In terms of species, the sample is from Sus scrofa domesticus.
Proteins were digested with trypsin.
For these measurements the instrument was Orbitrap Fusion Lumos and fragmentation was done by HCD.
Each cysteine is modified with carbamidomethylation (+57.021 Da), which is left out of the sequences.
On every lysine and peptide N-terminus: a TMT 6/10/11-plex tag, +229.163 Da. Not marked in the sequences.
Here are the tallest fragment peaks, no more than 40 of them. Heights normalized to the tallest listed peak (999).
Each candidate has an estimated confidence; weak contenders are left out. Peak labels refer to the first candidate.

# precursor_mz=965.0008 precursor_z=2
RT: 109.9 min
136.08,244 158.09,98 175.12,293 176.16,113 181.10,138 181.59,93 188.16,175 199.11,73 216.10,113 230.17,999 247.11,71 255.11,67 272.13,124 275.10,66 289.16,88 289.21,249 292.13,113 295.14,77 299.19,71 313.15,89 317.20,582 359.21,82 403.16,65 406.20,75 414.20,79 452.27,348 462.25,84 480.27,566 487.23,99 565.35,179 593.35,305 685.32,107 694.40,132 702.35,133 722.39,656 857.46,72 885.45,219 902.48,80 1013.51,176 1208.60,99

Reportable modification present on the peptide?
Negative.

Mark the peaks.
136.08 (Y immonium); 158.09 (y1-NH3+); 175.12 (y1+); 181.10 (TP-H2O internal); 199.11 (TP internal); 216.10 (TN internal); 230.17 (tag ion); 272.13 (y2-NH3+); 289.16 (y2+); 289.21 (a1+); 292.13 (YQ internal); 295.14 (PTN-H2O internal); 313.15 (PTN internal); 317.20 (b1+); 406.20 (YIE internal); 414.20 (TPTN internal); 452.27 (a2+); 462.25 (b2-H2O+); 480.27 (b2+); 487.23 (y4-NH3+); 565.35 (a3+); 593.35 (b3+); 685.32 (y6-NH3+); 694.40 (a4+); 702.35 (y6+); 722.39 (b4+); 857.46 (a5+); 885.45 (b5+); 1013.51 (b6+)

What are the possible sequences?
SYIEYQLTPTNTNR (99%)

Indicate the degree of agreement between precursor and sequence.
The calculated m/z is 964.9994, so the error is +1.5 ppm.

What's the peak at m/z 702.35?
Ion: y6+. m/z: 702.35. Corresponds to the last 6 residues (PTNTNR), charge 1+.

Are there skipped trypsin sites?
Missed cleavages: none.